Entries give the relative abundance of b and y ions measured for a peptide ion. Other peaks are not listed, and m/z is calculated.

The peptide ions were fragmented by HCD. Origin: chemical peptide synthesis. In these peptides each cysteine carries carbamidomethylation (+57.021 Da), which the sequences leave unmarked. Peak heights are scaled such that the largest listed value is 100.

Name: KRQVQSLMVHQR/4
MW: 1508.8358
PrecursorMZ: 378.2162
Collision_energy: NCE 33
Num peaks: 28
143.105 1 b2++
175.119 47 y1
207.135 3 b3++
220.622 40 y3++
256.669 9 b4++
270.156 11 y4++
285.203 4 b2
303.178 52 y2
320.698 1 b5++
335.676 16 y5++
364.214 6 b6++
392.218 9 y6++
413.262 5 b3
420.756 16 b7++
435.734 13 y7++
440.236 100 y3
461.254 4 y11+++
486.276 2 b8++
512.330 6 b4
539.305 50 y4
549.298 2 y9++
640.389 2 b5
670.345 37 y5
727.421 2 b6
783.429 4 y6
840.505 2 b7
870.461 3 y7
971.545 2 b8

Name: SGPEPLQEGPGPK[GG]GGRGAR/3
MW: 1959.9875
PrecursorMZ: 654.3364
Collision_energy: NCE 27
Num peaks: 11
242.114 4 b3
371.156 8 b4
533.797 3 y10++
562.308 11 y11++
626.829 8 y12++
690.858 11 y13++
709.352 1 b7
747.400 6 y14++
795.927 100 y15++
860.448 8 y16++
908.974 5 y17++

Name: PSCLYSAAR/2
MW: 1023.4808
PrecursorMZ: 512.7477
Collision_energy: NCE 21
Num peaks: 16
175.119 7 y1
185.092 55 b2
246.156 3 y2
317.193 9 y3
345.123 35 b3
404.225 45 y4
420.705 25 y7++
458.207 41 b4
464.221 8 y8++
567.289 97 y5
621.270 20 b5
680.373 62 y6
708.302 5 b6
840.403 100 y7
850.376 4 b8
927.435 88 y8

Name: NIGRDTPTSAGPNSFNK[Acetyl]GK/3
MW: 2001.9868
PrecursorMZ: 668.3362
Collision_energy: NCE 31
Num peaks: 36
147.113 9 y1
204.134 23 y2
228.134 20 b2
285.156 6 b3
329.169 2 b6++
374.240 23 y3
377.696 3 b7++
428.220 9 b8++
467.243 100 y8++
471.736 7 b9++
488.283 35 y4
495.754 33 y9++
507.254 5 b10++
531.272 3 y10++
535.765 8 b11++
556.284 8 b5
625.312 2 y12++
635.351 42 y5
657.331 41 b6
673.839 2 y13++
684.829 3 b14++
722.383 64 y6
754.384 3 b7
815.384 3 b16++
836.426 47 y7
855.432 28 b8
888.437 57 y17++
933.479 85 y8
942.464 28 b9
944.979 6 y18++
990.500 63 y9
1013.501 53 b10
1061.537 15 y10
1070.522 88 b11
1148.569 11 y11
1249.617 2 y12

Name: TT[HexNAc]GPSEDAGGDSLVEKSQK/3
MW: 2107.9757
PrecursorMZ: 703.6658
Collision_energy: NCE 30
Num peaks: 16
147.113 3 y1
362.203 16 y3
490.298 11 y4
609.820 4 y12++
619.341 19 y5
667.333 4 y13++
718.409 9 y6
775.371 10 y15++
823.897 30 y16++
852.408 100 y17++
918.525 16 y8
1004.471 4 y18++
1090.574 8 y10
1147.595 22 y11
1218.632 20 y12
1333.659 15 y13

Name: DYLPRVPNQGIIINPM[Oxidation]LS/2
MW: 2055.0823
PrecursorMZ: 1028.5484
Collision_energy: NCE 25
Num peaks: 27
279.098 6 b2
366.169 5 y3
392.182 3 b3
463.222 100 y4
570.793 2 b10++
577.265 32 y5
627.336 6 b11++
645.336 3 b5
683.878 7 b12++
690.349 5 y6
740.420 3 b13++
744.404 12 b6
797.441 4 b14++
803.433 6 y7
832.961 18 y15++
845.967 3 b15++
889.503 3 y16++
919.485 9 b16++
955.500 2 b8
976.027 8 b17++
1083.558 3 b9
1140.580 1 b10
1253.664 10 b11
1312.693 3 y12
1366.748 8 b12
1479.832 6 b13
1593.875 2 b14

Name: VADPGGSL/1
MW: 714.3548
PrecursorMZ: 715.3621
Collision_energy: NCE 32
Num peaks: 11
171.113 2 b2
219.134 2 y2
276.155 1 y3
286.140 7 b3
333.177 2 y4
383.193 1 b4
430.230 100 y5
440.214 4 b5
497.235 8 b6
545.257 15 y6
584.267 9 b7

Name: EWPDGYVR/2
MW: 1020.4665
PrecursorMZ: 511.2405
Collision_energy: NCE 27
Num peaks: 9
175.119 4 y1
274.187 2 y2
316.129 7 b2
353.680 100 y6++
437.251 1 y3
446.719 1 y7++
494.272 18 y4
609.299 17 y5
706.352 93 y6

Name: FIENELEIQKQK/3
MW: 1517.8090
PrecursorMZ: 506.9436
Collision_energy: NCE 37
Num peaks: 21
147.113 42 y1
261.160 41 b2
275.171 39 y2
322.708 8 y5++
387.229 6 y6++
390.202 8 b3
403.266 69 y3
443.771 15 y7++
504.245 5 b4
508.293 8 y8++
531.325 56 y4
565.314 18 y9++
629.836 25 y10++
633.288 16 b5
644.409 91 y5
686.378 5 y11++
773.452 100 y6
886.536 58 y7
1015.578 24 y8
1129.621 13 y9
1258.664 5 y10